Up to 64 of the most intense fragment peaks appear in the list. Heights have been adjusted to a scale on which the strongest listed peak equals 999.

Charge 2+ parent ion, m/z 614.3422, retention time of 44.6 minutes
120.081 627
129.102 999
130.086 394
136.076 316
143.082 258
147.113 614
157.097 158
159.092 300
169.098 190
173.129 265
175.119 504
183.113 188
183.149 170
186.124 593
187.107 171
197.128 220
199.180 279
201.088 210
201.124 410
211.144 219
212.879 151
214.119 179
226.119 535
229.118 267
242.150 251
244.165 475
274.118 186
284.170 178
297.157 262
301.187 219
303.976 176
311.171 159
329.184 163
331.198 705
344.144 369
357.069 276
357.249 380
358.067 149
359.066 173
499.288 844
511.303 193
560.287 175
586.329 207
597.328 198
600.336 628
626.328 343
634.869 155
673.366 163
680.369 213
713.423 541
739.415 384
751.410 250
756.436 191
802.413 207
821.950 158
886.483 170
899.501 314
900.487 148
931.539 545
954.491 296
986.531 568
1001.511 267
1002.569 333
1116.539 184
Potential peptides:
  AAVSWLTPAPSK | near certain, 99%
Theoretical neutral mass: 1226.6659 Da; Precursor mass error: +3.2 ppm; Explained intensity: 35%; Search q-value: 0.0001; Protein match: Interferon-stimulated 20 kDa exonuclease-like 2 (ISG20L2, Q9H9L3); Protein's organism: Homo sapiens
Fragment assignments: y1-H2O at 129.102; y1-NH3 at 130.086; b2 at 143.082; y1 at 147.113; Imm-W at 159.092; b3 at 242.150; a4 at 301.187; b4-H2O at 311.171; b4 at 329.184; y3 at 331.198; y5 at 499.288; y6 at 600.336; y7 at 713.423; y8 at 899.501; y9 at 986.531

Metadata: The biological source of the sample is Homo sapiens. Cells lysed in 8 M urea, reduced, alkylated with iodoacetamide, trypsin digested, C18 desalted; nanoLC on C18 column, Q Exactive HF-X, positive DDA top 40 HCD, m/z 350-1500, label-free. Sample details: strain: RD cell line; EV-A71 strain H; material: cells; medium: DMEM with 2% FBS; treatment: EV-A71 infection + Pien Tze Huang; dose: 20 µg/mL Pien Tze Huang; MOI 0.01; time: 24 h. Protease used: trypsin. Fragmentation by HCD.